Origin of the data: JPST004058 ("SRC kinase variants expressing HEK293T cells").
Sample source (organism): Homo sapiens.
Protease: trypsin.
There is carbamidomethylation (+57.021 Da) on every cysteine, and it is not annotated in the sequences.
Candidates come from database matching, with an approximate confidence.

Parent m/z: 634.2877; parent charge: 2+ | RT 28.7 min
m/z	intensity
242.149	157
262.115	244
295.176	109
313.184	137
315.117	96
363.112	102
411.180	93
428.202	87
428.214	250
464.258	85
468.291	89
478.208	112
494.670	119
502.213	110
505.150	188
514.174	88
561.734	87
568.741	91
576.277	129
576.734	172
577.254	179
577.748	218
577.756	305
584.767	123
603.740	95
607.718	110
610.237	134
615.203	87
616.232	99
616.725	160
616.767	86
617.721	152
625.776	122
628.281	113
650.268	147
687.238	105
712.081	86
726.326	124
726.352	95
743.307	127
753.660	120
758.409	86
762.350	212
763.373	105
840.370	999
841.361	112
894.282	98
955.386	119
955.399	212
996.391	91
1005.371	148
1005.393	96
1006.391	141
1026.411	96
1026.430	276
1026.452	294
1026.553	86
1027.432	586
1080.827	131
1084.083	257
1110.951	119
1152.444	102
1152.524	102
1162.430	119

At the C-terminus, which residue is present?
It is arginine (R).

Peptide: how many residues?
The peptide has 10 residues.

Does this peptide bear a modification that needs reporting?
Yes. Modification list: phosphorylation on Y7.

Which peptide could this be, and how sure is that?
IQADPDY(ph)LPR
Est. probability: 99%
Other contenders: n/a

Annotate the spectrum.
628.281: y4 | 743.307: y5 | 840.370: y6 | 955.386: y7 | 478.208: y7²⁺ | 1026.430: y8 | 577.748: y9²⁺ | 242.149: b2 | 313.184: b3 | 428.214: b4 | 996.391: b8 | 568.741: y9-H2O²⁺ | 295.176: b3-H2O | 411.180: b4-NH3 | 625.776: precursor-NH3²⁺

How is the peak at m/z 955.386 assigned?
m/z 955.386 is y7: the last 7 residues (DPDYLPR), charge 1+.

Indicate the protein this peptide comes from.
Dual specificity testis-specific protein kinase 2 (TESK2, Q96S53), residues 253 to 262.